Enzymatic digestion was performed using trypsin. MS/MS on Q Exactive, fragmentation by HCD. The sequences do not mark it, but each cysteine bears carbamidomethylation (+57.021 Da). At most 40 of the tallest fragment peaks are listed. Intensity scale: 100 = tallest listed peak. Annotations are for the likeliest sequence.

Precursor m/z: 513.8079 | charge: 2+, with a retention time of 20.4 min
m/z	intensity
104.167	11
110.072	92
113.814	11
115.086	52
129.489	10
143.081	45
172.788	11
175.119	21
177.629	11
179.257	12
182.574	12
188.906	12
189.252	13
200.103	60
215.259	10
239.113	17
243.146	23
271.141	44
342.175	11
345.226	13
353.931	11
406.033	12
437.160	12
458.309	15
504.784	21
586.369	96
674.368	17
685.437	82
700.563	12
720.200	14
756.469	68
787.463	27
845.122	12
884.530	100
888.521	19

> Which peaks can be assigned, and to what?
| m/z | ion |
|---|---|
| 175.119 | y1 |
| 345.226 | y3 |
| 458.309 | y4 |
| 586.369 | y5 |
| 685.437 | y6 |
| 756.469 | y7 |
| 884.530 | y9 |
| 143.081 | b2 |
| 200.103 | b3 |
| 271.141 | b4 |
| 342.175 | b5 |
| 115.086 | a2 |
| 243.146 | a4 |

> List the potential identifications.
AAGAAVQLVAR
Conf.: firm, 99%

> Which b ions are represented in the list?
b2, b3, b4 and b5.

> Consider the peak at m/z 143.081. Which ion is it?
m/z: 143.081 | Ion: b2 | Description: the first 2 residues (AA), charge 1+

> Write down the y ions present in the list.
y1, y3, y4, y5, y6, y7 and y9.